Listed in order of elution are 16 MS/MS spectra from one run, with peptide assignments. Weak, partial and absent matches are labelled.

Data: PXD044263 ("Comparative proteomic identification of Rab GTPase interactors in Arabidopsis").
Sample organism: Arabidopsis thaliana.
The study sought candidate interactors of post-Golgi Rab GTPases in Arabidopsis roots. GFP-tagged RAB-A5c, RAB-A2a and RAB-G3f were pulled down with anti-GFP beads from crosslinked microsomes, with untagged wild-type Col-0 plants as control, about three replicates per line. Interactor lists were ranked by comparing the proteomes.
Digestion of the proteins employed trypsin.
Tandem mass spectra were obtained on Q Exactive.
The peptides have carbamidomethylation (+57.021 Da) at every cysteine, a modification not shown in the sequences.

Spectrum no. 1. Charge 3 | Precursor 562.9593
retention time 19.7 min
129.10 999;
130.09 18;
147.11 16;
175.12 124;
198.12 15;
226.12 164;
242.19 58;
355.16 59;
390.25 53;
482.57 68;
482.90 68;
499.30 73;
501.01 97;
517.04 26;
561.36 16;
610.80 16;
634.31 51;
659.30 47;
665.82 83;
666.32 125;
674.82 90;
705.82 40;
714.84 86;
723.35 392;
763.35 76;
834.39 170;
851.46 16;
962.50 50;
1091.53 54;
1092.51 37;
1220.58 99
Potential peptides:
1) LKPQEEKAEEDRSK 0.99
Monoisotopic mass: 1685.8584 Da
What each peak is:
mz,ion
129.10,y1-H2O
130.09,y1-NH3
147.11,y1
198.12,int PQ-CO
226.12,int PQ
242.19,b2
355.16,int PQE
390.25,y3
482.57,y12+++
482.90,y12+++ M+1
610.80,y10++
634.31,y5
665.82,y11-H2O++
666.32,y11-NH3++
674.82,y11++
714.84,y12-NH3++
723.35,y12++
763.35,y6
834.39,y7
962.50,y8
1091.53,y9
1220.58,y10

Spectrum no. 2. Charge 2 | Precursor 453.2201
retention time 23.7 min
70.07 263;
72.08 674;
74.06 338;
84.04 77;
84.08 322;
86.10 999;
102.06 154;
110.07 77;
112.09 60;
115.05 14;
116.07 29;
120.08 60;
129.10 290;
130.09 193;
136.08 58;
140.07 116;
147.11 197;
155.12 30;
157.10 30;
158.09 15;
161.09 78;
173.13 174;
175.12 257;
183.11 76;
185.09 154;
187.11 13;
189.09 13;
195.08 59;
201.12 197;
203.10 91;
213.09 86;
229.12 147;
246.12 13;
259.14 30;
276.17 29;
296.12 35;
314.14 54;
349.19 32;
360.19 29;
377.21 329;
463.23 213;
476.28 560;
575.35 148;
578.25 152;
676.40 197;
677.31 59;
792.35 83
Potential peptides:
1) IDVDGGSSR 0.99
Monoisotopic mass: 904.4250 Da
What each peak is:
mz,ion
72.08,Imm-V
86.10,Imm-L/I
112.09,Imm-R-NH3
158.09,y1-NH3
175.12,y1
201.12,a2
229.12,b2
349.19,y3
463.23,y5
578.25,y6
677.31,y7
792.35,y8

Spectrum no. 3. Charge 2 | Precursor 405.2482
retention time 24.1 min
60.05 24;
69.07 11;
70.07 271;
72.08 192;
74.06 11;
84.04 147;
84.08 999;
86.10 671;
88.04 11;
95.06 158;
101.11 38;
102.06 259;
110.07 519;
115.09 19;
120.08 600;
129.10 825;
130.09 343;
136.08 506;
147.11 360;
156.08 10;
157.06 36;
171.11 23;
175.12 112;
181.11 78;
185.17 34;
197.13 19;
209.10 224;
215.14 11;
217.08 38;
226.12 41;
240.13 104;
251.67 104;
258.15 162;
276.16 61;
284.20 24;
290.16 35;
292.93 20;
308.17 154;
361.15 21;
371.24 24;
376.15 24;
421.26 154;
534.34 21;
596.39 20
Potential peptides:
1) HAVLIEK 0.98
Monoisotopic mass: 808.4807 Da
What each peak is:
mz,ion
72.08,Imm-V
84.04,Imm-E-H2O
84.08,Imm-K-NH3
86.10,Imm-L/I
101.11,Imm-K
102.06,Imm-E
110.07,Imm-H
129.10,y1-H2O
130.09,y1-NH3
147.11,y1
171.11,int AV
181.11,a2
209.10,b2
251.67,y4++
258.15,y2-H2O
276.16,y2
284.20,int AVL
290.16,b3-H2O
308.17,b3
421.26,b4
534.34,b5

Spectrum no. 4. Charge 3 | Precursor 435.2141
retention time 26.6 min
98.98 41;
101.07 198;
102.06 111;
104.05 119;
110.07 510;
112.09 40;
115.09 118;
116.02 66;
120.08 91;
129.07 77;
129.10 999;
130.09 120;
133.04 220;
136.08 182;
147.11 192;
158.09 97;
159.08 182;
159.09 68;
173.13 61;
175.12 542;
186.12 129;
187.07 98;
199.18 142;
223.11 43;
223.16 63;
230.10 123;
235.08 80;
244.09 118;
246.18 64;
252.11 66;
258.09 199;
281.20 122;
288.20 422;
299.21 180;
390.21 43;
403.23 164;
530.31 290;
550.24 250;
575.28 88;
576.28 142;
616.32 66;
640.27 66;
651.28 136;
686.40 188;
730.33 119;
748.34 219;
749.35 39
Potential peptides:
1) GKLPCPTCQSR 0.99
Monoisotopic mass: 1302.6173 Da
What each peak is:
mz,ion
101.07,Imm-Q
112.09,Imm-R-NH3
133.04,Imm-C(cam)
158.09,y1-NH3
175.12,y1
186.12,b2
281.20,b3-H2O
299.21,b3
390.21,y3
550.24,y4
651.28,y5
730.33,y6-H2O
748.34,y6

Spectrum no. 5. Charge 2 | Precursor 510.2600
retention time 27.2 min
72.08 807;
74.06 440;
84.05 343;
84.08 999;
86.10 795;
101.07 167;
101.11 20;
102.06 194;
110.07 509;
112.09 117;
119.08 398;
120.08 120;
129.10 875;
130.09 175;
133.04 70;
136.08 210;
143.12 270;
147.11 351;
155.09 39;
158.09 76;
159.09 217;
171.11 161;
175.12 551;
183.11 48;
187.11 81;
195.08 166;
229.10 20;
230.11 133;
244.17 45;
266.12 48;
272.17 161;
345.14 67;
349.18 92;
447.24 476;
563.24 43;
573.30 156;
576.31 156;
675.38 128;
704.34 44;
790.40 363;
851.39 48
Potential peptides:
1) TQDVNISSR 0.99
Monoisotopic mass: 1018.5043 Da
What each peak is:
mz,ion
72.08,Imm-V
74.06,a1
84.05,Imm-Q-NH3
86.10,Imm-L/I
101.07,Imm-Q
112.09,Imm-R-NH3
158.09,y1-NH3
175.12,y1
230.11,b2
345.14,b3
349.18,y3
576.31,y5
675.38,y6
790.40,y7

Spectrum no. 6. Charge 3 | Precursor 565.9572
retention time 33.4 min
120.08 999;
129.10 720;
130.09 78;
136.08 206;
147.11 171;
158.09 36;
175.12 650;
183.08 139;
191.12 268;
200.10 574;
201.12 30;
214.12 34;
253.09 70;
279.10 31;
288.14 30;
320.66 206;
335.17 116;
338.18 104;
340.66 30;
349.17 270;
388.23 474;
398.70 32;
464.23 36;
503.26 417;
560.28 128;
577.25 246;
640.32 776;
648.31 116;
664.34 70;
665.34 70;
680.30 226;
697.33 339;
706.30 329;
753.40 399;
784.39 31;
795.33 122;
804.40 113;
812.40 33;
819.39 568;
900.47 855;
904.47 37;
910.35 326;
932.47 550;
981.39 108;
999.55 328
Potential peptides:
1) KGDGTTHVFLHDVNR 0.99
Monoisotopic mass: 1694.8489 Da
What each peak is:
mz,ion
120.08,Imm-F
158.09,y1-NH3
175.12,y1
214.12,int VN
253.09,int HD
320.66,y5++
338.18,int THV
340.66,b7-NH3++
349.17,b7++
388.23,y3
398.70,b8++
503.26,y4
560.28,b6
640.32,y5
680.30,b7-NH3
697.33,b7
753.40,y6
784.39,y14++
900.47,y7
999.55,y8
Another precursor seems to contribute: FADDSESAMR (2+, m/z 564.74): y4 464.23, y7 795.33, y8 910.35, y9 981.39

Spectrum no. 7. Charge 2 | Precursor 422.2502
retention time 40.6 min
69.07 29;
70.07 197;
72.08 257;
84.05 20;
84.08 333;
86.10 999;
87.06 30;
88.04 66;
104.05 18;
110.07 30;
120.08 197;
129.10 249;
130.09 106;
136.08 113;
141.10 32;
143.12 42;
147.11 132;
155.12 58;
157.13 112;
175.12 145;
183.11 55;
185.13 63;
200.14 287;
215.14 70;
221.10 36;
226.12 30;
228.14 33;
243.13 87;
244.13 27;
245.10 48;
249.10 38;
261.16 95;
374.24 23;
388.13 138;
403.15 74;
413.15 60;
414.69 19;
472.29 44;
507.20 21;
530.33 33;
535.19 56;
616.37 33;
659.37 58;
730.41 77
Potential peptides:
1) IAEILER 0.70
2) GVAEILNK 0.05
3) anything else 0.25
What each peak is under the best match:
mz,ion
84.05,Imm-E-H2O
86.10,Imm-L/I
157.13,a2
175.12,y1
185.13,b2
530.33,y4
659.37,y5
730.41,y6

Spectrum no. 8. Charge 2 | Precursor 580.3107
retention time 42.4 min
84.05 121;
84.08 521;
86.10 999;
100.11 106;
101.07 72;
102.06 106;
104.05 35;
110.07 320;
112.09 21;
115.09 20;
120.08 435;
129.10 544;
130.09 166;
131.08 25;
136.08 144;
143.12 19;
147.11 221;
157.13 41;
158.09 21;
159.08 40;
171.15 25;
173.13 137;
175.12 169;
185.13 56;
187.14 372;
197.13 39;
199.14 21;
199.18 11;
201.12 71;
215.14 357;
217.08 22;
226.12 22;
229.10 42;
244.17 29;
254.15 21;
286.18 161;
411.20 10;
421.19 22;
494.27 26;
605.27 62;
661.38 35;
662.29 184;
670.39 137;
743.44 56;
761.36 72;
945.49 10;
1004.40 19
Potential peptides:
1) TLALVGPSGCGK 0.99
Monoisotopic mass: 1158.6067 Da
What each peak is:
mz,ion
84.08,Imm-K-NH3
86.10,Imm-L/I
129.10,y1-H2O
130.09,y1-NH3
147.11,y1
157.13,int LA-CO
185.13,int LA
187.14,a2
197.13,b2-H2O
215.14,b2
254.15,int VGP
286.18,b3
421.19,y4
605.27,y6
662.29,y7
761.36,y8
945.49,y10

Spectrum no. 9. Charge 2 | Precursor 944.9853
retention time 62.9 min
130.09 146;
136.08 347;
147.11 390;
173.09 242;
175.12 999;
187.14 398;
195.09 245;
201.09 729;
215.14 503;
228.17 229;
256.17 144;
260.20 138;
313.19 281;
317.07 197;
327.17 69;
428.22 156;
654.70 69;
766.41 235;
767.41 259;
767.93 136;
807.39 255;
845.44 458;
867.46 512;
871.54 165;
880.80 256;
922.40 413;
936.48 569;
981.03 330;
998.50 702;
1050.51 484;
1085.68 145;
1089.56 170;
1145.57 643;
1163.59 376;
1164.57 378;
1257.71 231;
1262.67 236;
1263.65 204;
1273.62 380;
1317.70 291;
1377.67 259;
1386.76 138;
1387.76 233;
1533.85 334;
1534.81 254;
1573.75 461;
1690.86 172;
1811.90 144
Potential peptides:
1) QAPSKDVLKDLVEMCR 0.99
Monoisotopic mass: 1887.9547 Da
What each peak is:
mz,ion
175.12,y1
313.19,int PSK
428.22,int PSKD
807.39,y6
845.44,y14++
922.40,y7
936.48,p-NH3++
1050.51,y8
1145.57,y9-H2O
1163.59,y9
1262.67,y10
1377.67,y11

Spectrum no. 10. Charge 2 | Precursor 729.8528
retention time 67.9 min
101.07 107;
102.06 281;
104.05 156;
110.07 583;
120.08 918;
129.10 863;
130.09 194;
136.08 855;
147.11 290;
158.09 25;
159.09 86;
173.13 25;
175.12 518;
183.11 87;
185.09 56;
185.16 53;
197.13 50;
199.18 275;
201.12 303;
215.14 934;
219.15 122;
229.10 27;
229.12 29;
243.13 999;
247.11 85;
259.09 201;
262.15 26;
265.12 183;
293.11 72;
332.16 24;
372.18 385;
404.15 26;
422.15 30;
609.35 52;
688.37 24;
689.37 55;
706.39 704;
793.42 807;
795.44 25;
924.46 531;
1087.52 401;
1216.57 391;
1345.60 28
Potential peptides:
1) IEEYMSPSFLSR 0.99
Monoisotopic mass: 1457.6861 Da
What each peak is:
mz,ion
102.06,Imm-E
104.05,Imm-M
120.08,Imm-F
136.08,Imm-Y
158.09,y1-NH3
173.13,int LS-CO
175.12,y1
183.11,int LS-H2O
185.09,int SP
201.12,int LS
215.14,a2
243.13,b2
259.09,int EE
262.15,y2
265.12,int EY-CO
293.11,int EY
332.16,int PSF
372.18,b3
404.15,int EEY-H2O
422.15,int EEY
706.39,y6
793.42,y7
924.46,y8
1087.52,y9
1216.57,y10
1345.60,y11

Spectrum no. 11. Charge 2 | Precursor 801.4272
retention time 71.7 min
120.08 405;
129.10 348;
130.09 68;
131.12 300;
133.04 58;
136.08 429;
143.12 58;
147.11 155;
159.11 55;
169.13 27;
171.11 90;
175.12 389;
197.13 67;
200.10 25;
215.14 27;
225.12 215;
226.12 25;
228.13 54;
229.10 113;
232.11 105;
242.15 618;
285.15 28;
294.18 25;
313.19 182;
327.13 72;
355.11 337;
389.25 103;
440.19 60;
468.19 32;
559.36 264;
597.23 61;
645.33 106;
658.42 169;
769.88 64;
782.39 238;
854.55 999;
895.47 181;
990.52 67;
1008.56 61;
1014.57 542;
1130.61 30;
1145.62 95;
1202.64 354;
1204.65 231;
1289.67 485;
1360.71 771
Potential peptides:
1) IQASGMCPVVGILTR 0.99
Monoisotopic mass: 1600.8429 Da
What each peak is:
mz,ion
133.04,Imm-C(cam)
143.12,int GI-CO
169.13,int PV-CO
171.11,int GI
175.12,y1
197.13,int PV
200.10,int QA
215.14,int LT
225.12,b2-NH3
242.15,b2
313.19,b3
389.25,y3
559.36,y5
658.42,y6
854.55,y8
1014.57,y9
1145.62,y10
1202.64,y11
1289.67,y12
1360.71,y13

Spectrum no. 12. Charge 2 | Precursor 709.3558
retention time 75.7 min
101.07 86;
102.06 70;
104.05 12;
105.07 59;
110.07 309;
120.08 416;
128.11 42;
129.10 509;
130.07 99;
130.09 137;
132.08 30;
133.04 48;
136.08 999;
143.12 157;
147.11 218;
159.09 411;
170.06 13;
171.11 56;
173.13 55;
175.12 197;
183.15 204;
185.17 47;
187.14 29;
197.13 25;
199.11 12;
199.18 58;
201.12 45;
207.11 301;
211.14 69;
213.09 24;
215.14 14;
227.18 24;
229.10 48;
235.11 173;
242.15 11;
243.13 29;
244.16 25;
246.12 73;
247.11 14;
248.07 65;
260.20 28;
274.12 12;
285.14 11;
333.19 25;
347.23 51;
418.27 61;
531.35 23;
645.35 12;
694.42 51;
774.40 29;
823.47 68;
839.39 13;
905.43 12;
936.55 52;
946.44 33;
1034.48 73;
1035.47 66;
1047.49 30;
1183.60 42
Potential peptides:
1) YASCLEYLASLK 0.99
Monoisotopic mass: 1416.6959 Da; Organism: Arabidopsis thaliana
What each peak is:
mz,ion
102.06,Imm-E
129.10,y1-H2O
130.09,y1-NH3
133.04,Imm-C(cam)
136.08,Imm-Y
147.11,y1
207.11,a2
235.11,b2
260.20,y2
347.23,y3
418.27,y4
531.35,y5
694.42,y6
936.55,y8
1183.60,y10

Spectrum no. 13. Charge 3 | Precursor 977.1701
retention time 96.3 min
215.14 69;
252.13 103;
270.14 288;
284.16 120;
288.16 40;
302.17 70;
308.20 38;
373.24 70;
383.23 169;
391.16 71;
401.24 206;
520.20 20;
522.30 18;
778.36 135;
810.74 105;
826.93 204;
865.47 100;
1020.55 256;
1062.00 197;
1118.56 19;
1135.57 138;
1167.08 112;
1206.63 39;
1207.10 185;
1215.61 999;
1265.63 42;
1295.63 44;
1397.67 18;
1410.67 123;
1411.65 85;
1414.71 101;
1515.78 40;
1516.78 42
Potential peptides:
1) VSTLVPPLPEEDVRFDDQLSEQLFR 0.90
Monoisotopic mass: 2928.4869 Da
What each peak is:
mz,ion
215.14,int TL
270.14,b3-H2O
284.16,int STL-H2O
288.16,b3
302.17,int STL
308.20,int PPL
373.24,a4
383.23,b4-H2O
401.24,b4
826.93,y13++
1020.55,y8
1062.00,y17++
1118.56,y18++
1135.57,y9
1167.08,y19++
1207.10,y20-NH3++
1215.61,y20++
1397.67,y11

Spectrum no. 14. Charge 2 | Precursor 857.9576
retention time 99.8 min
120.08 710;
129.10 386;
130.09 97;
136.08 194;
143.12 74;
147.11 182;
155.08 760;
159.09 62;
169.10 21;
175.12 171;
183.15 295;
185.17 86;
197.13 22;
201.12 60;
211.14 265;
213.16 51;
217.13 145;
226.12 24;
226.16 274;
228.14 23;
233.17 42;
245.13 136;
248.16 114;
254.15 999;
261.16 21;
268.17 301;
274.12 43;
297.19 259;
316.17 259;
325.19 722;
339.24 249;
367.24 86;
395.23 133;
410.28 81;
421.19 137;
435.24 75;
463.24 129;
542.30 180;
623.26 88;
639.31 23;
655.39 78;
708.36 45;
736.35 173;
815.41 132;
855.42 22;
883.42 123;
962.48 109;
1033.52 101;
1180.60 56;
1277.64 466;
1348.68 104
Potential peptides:
1) IPGVAPFAFCLFFTK 0.99
Monoisotopic mass: 1713.8953 Da
What each peak is:
mz,ion
120.08,Imm-F
129.10,y1-H2O
130.09,y1-NH3
147.11,y1
183.15,a2
211.14,b2
228.14,int GVA
248.16,y2
254.15,int PGV
268.17,b3
316.17,int APF
325.19,int PGVA
339.24,a4
367.24,b4
395.23,y3
421.19,int FCL
463.24,int PFAF
542.30,y4
655.39,y5
736.35,int PFAFCL
815.41,y6
962.48,y7
1033.52,y8
1180.60,y9
1277.64,y10
1348.68,y11

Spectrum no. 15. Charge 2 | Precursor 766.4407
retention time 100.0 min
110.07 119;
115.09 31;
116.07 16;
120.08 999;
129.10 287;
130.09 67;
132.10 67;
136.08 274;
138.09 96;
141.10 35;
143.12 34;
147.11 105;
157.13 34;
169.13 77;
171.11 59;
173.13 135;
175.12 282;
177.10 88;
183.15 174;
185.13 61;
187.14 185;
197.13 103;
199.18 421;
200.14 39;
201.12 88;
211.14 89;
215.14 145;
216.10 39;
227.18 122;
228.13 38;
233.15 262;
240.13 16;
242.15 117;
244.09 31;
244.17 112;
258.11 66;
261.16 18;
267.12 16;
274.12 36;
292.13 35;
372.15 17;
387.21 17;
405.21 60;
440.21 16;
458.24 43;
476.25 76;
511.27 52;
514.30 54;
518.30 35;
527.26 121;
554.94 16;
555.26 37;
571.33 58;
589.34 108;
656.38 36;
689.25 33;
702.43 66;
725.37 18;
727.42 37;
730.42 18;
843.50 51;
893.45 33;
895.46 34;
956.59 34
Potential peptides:
1) IIGSFLALQENLTI 0.90
Monoisotopic mass: 1530.8657 Da
What each peak is:
mz,ion
120.08,Imm-F
132.10,y1
199.18,a2
215.14,y2-H2O
227.18,b2
233.15,y2
274.12,int GSF-H2O
292.13,int GSF
372.15,int QEN
405.21,int IGSF
518.30,b5
702.43,b7

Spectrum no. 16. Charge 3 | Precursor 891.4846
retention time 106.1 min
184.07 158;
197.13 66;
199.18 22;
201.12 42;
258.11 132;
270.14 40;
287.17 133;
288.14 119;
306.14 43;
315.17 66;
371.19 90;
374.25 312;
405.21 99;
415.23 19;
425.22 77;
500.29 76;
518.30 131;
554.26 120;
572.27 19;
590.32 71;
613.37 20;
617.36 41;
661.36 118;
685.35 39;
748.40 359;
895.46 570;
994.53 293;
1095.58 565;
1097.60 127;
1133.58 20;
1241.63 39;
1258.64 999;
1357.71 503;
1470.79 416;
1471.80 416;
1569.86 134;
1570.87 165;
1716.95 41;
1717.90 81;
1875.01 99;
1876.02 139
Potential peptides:
1) GSGLGAEIIGTFVLVYTVFSATDAKR 0.99
Monoisotopic mass: 2671.4221 Da
What each peak is:
mz,ion
184.07,b3-H2O
201.12,int TV
258.11,int GAE
287.17,a4
288.14,int GTF-H2O
306.14,int GTF
315.17,b4
371.19,int LGAE
374.25,y3
405.21,int GTFV
425.22,b6-H2O
554.26,b7-H2O
572.27,b7
590.32,y5
661.36,y6
748.40,y7
895.46,y8
994.53,y9
1095.58,y10
1258.64,y11
1357.71,y12
1470.79,y13
1471.80,y13 M+1
1569.86,y14
1570.87,y14 M+1
1716.95,y15
1875.01,y17
1876.02,y17 M+1